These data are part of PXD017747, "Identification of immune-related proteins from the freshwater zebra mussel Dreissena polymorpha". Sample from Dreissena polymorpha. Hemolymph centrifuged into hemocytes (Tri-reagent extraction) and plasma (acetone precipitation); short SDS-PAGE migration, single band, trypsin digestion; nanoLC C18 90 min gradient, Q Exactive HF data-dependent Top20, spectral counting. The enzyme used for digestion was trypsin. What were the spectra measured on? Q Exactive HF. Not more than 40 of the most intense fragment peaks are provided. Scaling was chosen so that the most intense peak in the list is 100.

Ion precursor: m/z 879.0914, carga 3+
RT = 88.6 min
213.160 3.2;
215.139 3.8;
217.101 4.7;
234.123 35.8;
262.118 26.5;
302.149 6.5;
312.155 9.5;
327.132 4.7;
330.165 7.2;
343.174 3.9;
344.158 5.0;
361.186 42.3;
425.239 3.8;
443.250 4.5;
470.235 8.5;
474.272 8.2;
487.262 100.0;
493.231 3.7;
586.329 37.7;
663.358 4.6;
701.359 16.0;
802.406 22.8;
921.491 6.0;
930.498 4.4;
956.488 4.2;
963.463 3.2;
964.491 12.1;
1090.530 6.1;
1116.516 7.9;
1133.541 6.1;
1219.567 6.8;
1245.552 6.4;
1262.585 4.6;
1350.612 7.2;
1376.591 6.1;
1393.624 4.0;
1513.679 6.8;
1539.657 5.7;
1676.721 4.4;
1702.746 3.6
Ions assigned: none
Ranking: none found